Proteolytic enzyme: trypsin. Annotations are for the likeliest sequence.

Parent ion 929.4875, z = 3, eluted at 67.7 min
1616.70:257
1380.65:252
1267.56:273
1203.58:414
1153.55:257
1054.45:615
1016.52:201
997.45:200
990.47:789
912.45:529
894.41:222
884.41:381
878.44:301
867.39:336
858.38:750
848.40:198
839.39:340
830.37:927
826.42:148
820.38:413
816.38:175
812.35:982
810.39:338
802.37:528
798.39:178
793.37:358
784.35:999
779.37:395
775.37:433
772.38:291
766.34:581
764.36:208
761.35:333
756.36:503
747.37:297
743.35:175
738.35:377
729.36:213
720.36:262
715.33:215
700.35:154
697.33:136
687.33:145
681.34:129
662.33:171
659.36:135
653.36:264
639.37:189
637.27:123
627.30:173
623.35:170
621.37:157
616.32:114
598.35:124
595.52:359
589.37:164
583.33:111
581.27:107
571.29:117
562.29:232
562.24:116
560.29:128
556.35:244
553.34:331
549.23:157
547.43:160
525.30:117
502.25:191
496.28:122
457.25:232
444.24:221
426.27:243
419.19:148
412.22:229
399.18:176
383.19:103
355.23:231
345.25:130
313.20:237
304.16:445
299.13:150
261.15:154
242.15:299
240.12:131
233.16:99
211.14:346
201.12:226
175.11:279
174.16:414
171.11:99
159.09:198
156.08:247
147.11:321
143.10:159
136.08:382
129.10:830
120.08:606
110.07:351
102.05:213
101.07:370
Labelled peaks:
812.35,y(6)
990.47,y(9)-CH4SO
1054.45,y(9)
120.08,immonium F
304.16,y(2)
1203.58,y(11)-CH4SO
101.07,immonium Q
1267.56,y(11)
1153.55,y(10)
1380.65,y(12)
426.27,b(4)
355.23,b(3)
997.45,y(8)
419.19,y(3)
Peptide call: LLQALSQPSNLLQLNVGNAM(+15.99)FVDER - fairly confident, 90%
Mods: oxidation on M20
Calculated mass: 2785.4433 Da
Intensity explained: 20%
Backbone bonds with an ion: 10 of 24
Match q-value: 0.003
Measured neutral mass: 2785.441 Da